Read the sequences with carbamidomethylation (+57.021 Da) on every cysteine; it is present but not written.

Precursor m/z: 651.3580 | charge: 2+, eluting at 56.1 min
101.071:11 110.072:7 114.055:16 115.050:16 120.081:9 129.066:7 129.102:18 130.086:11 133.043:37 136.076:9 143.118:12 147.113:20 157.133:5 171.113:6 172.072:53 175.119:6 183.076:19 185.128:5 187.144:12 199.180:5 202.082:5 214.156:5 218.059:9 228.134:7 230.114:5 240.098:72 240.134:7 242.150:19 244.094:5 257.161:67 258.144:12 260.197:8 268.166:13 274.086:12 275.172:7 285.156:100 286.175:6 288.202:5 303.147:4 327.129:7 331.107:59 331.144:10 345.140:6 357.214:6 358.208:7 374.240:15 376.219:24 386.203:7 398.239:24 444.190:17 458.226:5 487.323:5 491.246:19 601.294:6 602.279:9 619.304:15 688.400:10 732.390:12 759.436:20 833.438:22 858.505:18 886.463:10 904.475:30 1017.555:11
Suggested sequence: (carb)-AGLLATLQDTQK
Assignment confidence: 0.99
Modifications: carbamylation on the N-terminus; Chemical formula: C55H96N16O20; Organism: Homo sapiens; Measured neutral mass: 1300.701 Da; Residues whose order the peaks leave open: none
Identified fragments: imm(Q) 101.071 | b1 115.050 | y1-H2O 129.102 | y1-NH3 130.086 | internal GL-CO 143.118 | y1 147.113 | internal LA-CO 157.133 | internal GL 171.113 | b2 172.072 | internal LA 185.128 | internal LQ-CO 214.156 | internal TQ 230.114 | internal LQ 242.150 | internal QD 244.094 | a3 257.161 | y2-NH3 258.144 | internal LAT-H2O 268.166 | y2 275.172 | b3 285.156 | internal LAT 286.175 | internal QDT-H2O 327.129 | internal QDT 345.140 | y3-H2O 358.208 | y3 376.219 | b4 398.239 | internal TLQD 458.226 | y4 491.246 | y5-H2O 601.294 | y5-NH3 602.279 | y5 619.304 | y6 732.390 | y7 833.438 | y8-H2O 886.463 | y8 904.475 | y9 1017.555

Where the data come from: The sample was obtained from Homo sapiens. Conditions of this sample: clinical group: histologically normal; time: adult; material: monocytes; extract: basic reversed-phase peptide fractionation; method: basic reversed-phase fractionation, LTQ Orbitrap Velos; fraction: 22. The peptides result from digestion with trypsin. The fragmentation method was HCD.